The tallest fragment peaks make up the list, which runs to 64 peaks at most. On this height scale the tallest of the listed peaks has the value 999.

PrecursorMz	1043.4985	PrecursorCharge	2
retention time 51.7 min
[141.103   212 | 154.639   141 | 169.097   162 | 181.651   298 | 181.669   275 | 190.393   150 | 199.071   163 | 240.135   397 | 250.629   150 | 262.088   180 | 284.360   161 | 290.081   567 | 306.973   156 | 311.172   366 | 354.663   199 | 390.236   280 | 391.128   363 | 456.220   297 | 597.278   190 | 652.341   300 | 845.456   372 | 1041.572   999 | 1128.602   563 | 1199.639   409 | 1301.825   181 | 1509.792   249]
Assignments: 390.236 = y4, 845.456 = y10, 1041.572 = y12 +PV, 1128.602 = y13 +S, 1199.639 = y14 +A, 1509.792 = y18, 290.081 = b2 +C(+57.02)E, 391.128 = b3 +T, 262.088 = a2, 141.103 = PA-CO internal, 169.097 = PA internal, 240.135 = PAA internal, 311.172 = PAAA internal
Sequences that fit:
* C(+57.02)ETGEPAAAASPVGGGANVATAK [0.90]
Molecular formula: C85H140N26O33S | Calculated mass: 2084.9797 Da | Mass error: +1.3 ppm | Share of listed intensity explained: 66% | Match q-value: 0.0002 | Protein: DNA polymerase III subunit gamma/tau (dnaX, P9WNT9) | Organism: Mycobacterium tuberculosis | Precursor neutral mass: 2084.982 Da | Order taken from the database: C1-E2, G4-E5, P6-A9, P12-V13, G14-V19, A20-K23

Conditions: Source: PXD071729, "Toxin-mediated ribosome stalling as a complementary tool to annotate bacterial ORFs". Organism of origin: Mycobacterium tuberculosis H37Rv. Enzyme: trypsin. The spectra were recorded on Orbitrap Eclipse.